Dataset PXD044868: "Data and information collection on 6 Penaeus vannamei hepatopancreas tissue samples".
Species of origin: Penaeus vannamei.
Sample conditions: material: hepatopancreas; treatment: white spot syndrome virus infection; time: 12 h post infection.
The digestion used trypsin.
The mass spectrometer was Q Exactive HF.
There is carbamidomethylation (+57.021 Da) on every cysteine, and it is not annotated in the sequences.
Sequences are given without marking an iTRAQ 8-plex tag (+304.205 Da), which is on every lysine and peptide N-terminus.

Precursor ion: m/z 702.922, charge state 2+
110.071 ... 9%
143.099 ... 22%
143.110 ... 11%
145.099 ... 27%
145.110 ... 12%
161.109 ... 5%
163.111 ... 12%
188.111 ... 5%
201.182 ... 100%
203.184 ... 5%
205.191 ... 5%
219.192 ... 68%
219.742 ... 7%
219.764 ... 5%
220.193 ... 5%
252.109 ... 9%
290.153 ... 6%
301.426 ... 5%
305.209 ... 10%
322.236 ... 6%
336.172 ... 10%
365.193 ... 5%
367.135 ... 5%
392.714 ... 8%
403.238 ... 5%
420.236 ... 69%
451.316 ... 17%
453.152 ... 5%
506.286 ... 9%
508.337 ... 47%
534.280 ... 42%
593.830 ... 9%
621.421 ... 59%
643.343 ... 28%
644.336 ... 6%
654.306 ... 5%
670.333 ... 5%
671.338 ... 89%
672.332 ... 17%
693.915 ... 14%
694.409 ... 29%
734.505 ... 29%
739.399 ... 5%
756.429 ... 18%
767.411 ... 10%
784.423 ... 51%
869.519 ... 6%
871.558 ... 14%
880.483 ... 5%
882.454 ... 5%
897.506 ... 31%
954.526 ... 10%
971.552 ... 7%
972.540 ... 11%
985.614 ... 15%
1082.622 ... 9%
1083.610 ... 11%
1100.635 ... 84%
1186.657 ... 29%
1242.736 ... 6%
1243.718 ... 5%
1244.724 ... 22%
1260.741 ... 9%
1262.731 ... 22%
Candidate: DNHILGK (fair, 70%) or DNHLLGK (speculative, 25%)
Leucine and isoleucine cannot be told apart here.
Observed mass: 1403.829 Da
Annotation for the first candidate:
ion	m/z
imm H	110.071
int NH	252.109
cleaved tag	305.209
int NHI	365.193
b4++	392.714
b1	420.236
y1	451.316
a2	506.286
y2	508.337
b2	534.280
y3	621.421
a3	643.343
b3-NH3	654.306
b3	671.338
prec-H2O++	693.915
prec-NH3++	694.409
y4	734.505
a4	756.429
b4	784.423
y5	871.558
b5-NH3	880.483
b5	897.506
b6	954.526
y6	985.614